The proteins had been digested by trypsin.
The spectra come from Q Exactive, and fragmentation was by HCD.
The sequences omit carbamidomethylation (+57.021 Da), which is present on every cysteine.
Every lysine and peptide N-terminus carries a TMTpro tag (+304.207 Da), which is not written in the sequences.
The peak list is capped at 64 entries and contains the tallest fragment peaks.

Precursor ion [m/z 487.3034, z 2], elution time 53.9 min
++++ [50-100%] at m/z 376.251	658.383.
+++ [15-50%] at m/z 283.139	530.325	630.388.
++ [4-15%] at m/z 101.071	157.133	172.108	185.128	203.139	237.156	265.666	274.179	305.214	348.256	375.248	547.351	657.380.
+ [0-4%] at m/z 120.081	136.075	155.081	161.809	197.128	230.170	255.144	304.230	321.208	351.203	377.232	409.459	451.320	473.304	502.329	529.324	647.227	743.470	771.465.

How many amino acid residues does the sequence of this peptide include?
Residue count: 7.

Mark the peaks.
- 101.071: imm Q
- 155.081: int PG
- 185.128: y2-H2O
- 203.139: y2
- 283.139: int PGQ
- 305.214: cleaved tag
- 348.256: a1
- 376.251: b1
- 473.304: b2
- 502.329: a3
- 530.325: b3
- 630.388: a4
- 658.383: b4
- 743.470: a5
- 771.465: b5

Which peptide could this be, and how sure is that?
APGQLAL
ID confidence: highly likely, 95%